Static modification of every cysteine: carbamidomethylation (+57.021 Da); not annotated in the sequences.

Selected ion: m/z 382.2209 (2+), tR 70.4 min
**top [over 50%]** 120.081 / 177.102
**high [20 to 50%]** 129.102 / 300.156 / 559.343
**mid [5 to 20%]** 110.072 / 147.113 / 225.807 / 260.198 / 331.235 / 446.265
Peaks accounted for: 147.113 = y1 | 260.198 = y2 | 331.235 = y3 | 446.265 = y4 | 559.343 = y5 | 129.102 = y1-H2O | 177.102 = a2 | 300.156 = internal-LDA | 120.081 = imm(F)
First choice: GFLDALK (prob. 0.99)
Mods: none | Formula: C36H58N8O10 | Cleavages seen: 5 of 6 | Protein: Beta-adaptin-like protein (LOC101252011, A0A3Q7HW92) | Protein positions: 162-168 | Organism: Solanum lycopersicum | Neutral mass: 762.427 Da

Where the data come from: The sample analysed here came from Solanum lycopersicum. Sample conditions: strain: Micro-Tom; material: stamens from 10 mm floral buds. Proteolytic enzyme: trypsin. Acquired on Q Exactive.